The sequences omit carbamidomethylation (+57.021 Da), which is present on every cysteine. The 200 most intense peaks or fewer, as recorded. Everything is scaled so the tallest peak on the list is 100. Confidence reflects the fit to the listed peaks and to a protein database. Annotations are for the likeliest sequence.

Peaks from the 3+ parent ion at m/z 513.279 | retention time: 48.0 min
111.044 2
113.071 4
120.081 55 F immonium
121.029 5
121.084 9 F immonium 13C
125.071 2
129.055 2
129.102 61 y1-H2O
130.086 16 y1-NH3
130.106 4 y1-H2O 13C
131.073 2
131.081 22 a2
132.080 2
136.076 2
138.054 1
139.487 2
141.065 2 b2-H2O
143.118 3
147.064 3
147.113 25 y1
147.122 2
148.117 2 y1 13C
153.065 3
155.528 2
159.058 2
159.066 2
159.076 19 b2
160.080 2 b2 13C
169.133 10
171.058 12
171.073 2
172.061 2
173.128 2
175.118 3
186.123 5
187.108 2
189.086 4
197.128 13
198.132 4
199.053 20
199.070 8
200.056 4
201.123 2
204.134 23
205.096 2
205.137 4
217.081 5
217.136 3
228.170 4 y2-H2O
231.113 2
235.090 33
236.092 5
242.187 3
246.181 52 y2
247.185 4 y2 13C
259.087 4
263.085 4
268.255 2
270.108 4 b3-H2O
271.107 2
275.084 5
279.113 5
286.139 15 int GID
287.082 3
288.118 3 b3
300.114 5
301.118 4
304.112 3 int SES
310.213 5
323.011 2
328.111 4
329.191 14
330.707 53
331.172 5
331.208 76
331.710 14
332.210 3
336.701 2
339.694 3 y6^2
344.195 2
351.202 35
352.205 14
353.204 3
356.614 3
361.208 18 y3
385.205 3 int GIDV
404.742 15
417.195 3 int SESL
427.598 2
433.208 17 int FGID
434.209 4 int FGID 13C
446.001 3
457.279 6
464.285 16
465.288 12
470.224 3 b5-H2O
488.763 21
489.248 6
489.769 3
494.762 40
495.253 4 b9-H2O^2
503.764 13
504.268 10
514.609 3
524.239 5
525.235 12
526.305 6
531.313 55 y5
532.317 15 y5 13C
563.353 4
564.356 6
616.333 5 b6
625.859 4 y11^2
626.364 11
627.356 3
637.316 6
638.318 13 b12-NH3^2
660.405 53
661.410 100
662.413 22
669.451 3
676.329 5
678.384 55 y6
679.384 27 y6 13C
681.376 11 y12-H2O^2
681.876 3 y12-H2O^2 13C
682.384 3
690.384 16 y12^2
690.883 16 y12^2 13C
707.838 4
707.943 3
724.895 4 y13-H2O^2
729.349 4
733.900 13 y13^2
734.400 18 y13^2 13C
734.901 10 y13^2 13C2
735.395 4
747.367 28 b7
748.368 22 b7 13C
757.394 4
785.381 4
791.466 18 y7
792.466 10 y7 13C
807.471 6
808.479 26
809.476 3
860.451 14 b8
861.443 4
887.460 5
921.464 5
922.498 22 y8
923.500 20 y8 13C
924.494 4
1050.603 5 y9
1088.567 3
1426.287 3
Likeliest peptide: ASESLKMIFGIDVK
Chance of being right: 99%
Elemental formula: C69H116N16O21S
Monoisotopic mass: 1536.8222 Da
Source protein: Melanoma-associated antigen 4 (MAGEA4, P43358)
Residues: 155-168
Organism: Homo sapiens
Order not shown by the fragments: S4-L5, G10-I11

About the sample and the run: Origin (species): Homo sapiens. Digestion of the proteins employed trypsin. Frag. method: HCD.